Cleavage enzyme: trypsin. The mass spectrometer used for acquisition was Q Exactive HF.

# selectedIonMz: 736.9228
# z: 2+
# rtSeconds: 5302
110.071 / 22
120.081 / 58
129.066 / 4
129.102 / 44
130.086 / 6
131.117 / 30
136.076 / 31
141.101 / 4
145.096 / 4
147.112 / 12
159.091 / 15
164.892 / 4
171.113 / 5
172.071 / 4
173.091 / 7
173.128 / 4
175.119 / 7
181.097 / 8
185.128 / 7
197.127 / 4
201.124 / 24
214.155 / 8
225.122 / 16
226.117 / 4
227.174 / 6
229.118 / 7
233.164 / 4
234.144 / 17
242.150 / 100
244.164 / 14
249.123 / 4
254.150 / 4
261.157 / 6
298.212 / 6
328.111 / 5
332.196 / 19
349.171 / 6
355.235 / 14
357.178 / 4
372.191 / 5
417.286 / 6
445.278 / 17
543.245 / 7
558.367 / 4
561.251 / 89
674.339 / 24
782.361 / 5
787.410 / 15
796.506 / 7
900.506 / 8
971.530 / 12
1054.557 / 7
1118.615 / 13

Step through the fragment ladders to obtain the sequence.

The precursor at m/z 736.9228 with charge 2+ has a neutral mass of 1471.831 Da.

y series from the C-terminal end, starting value H2O + H+ (19.018):
y1 147.112: +128.094 = K
y2 234.144: +87.032 = S
y3 349.171: +115.027 = D
y5 561.251: +212.080 = a gap (could be D + P, in either order)
y6 674.339: +113.088 = L/I
y7 787.410: +113.071 = L/I
y8 900.506: +113.096 = L/I
y9 971.530: +71.024 = A
y10 1118.615: +147.085 = F
MH+ - last y ion: 354.22 = a gap, left open

Reading from the N-terminal end, the b series starts at a proton (1.007):
b2 242.150: +241.143 = a gap (could be L/I + Q, in either order)
b3 355.235: +113.085 = L/I

Together the steps give <241.143>LFALLL<212.080>DSK, with each open stretch written as its mass. Leu and Ile weigh the same, so both are written L.

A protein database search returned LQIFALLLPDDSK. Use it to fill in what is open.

LQ weighs 241.143, for the gap of 241.143.
PD weighs 212.080, for the gap of 212.080.
The whole peptide comes to 1471.829 Da, against 1471.831 measured.

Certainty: firm
Assigned peaks: 147.112 y1; 234.144 y2; 349.171 y3; 561.251 y5; 674.339 y6; 787.410 y7; 900.506 y8; 971.530 y9; 1118.615 y10; 242.150 b2; 355.235 b3; 129.102 y1-H2O; 130.086 y1-NH3; 543.245 y5-H2O; 225.122 b2-NH3; 214.155 a2; 185.128 internal AL; 227.174 internal LL; 233.164 internal IF-CO; 261.157 internal IF; 298.212 internal ALL; 328.111 internal PDD; 332.196 internal IFA; 445.278 internal IFAL; 120.081 immonium F